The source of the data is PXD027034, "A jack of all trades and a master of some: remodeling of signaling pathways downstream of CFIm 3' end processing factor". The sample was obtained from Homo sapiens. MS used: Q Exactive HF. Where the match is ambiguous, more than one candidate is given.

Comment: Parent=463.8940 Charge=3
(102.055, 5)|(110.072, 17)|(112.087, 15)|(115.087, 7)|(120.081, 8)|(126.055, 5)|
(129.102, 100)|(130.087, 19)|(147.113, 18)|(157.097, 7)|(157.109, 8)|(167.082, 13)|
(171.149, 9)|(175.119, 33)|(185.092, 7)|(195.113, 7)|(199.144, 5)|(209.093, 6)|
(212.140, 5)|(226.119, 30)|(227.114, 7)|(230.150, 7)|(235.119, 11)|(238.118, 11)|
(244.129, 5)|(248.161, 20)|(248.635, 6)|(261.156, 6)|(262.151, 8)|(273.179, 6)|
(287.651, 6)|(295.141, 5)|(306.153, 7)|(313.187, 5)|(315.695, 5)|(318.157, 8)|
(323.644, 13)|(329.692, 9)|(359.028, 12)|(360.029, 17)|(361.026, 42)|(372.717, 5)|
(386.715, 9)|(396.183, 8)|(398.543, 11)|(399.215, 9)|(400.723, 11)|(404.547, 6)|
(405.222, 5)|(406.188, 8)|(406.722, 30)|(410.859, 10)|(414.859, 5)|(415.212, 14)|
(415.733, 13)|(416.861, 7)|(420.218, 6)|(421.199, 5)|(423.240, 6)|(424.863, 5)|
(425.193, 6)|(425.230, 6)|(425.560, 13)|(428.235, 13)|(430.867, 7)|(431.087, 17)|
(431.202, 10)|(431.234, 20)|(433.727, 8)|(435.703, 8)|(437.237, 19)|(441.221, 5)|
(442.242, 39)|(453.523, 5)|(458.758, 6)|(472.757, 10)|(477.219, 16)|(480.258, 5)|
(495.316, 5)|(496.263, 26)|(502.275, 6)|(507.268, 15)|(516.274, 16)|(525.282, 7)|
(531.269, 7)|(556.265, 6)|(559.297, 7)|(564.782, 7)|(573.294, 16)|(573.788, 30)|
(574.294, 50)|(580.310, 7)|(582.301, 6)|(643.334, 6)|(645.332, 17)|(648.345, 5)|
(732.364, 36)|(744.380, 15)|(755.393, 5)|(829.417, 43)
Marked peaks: y1 147.113; y2 261.156; b2^2 157.109; b6^2 435.703; y1-18 129.102; y1-17 130.087; y2-17 244.129; y5-18 502.275; b4-98 495.316; b4-98^2 248.161; b5-98^2 329.692; b6-98^2 386.715; b7-98^2 437.237; b7-18^2 477.219; b8-98^2 472.757; b9-98^2 516.274; b9-18^2 556.265; b10-98^2 573.294; precursor-98^3 431.234; immonium R-17 112.087
Hits: {"RRLS(ph)YNTASNK": 0.99}
Modified residues: phosphorylation on S4
Molecular formula: C54H93N20O21P
Monoisotopic mass: 1388.6562 Da
Precursor error: +2.9 ppm
Matched intensity: 26%
Bonds covered: 4 of 10
Source protein: Large ribosomal subunit protein eL34 (RPL34, P49207)
Species: Homo sapiens